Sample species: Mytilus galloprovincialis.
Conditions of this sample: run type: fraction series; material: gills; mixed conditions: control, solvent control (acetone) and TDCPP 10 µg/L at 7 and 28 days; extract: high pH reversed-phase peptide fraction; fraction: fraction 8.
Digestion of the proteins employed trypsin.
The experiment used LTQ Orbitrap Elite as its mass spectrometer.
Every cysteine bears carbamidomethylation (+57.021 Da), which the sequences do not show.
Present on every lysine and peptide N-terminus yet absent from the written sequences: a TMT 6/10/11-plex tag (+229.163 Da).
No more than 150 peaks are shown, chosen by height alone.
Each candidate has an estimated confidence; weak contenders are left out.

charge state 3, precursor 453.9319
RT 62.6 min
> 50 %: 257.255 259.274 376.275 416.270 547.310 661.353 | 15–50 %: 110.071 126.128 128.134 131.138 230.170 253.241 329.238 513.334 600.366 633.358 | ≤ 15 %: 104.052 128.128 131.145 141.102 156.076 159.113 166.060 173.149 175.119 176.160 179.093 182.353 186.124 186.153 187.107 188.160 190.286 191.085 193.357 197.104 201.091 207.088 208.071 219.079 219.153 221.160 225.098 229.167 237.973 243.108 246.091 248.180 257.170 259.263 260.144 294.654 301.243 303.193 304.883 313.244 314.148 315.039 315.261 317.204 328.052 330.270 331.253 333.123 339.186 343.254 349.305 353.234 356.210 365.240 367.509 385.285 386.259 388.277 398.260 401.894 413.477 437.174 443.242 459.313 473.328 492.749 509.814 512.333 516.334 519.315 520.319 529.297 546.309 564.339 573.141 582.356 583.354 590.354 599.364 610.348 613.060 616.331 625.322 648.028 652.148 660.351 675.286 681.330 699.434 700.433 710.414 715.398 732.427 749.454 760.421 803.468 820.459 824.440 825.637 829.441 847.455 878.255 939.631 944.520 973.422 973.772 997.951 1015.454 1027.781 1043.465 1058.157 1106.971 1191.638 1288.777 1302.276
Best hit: VSMNVSHK [99%]
Elemental formula: C53[13C]8H104N14[15N]2O16S; Matched intensity: 69%; Backbone bonds with an ion: 7 of 7; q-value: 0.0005; Protein's organism: Mytilus galloprovincialis; Residues whose order the peaks leave open: none
Identified fragments: 104.05 imm(M), 110.07 imm(H), 126.13 reporter, 128.13 reporter, 128.13 reporter, 131.14 reporter, 131.15 reporter, 159.11 int. VS-CO, 187.11 int. VS, 191.09 int. SM-CO, 197.10 int. SH-CO, 207.09 int. SH-H2O, 219.08 int. SM, 225.10 int. SH, 230.17 tag ion, 246.09 int. MN, 257.17 y2^2, 301.24 a1, 329.24 b1, 333.12 int. SMN, 376.28 y1, 388.28 a2, 398.26 b2-H2O, 416.27 b2, 513.33 y2, 519.32 a3, 520.32 a3 13C, 529.30 b3-H2O, 547.31 b3, 582.36 y3-H2O, 583.35 y3-H2O 13C, 600.37 y3, 633.36 a4, 661.35 b4, 699.43 y4, 700.43 y4 13C, 732.43 a5, 760.42 b5, 829.44 b6-H2O, 847.46 b6, 944.52 y6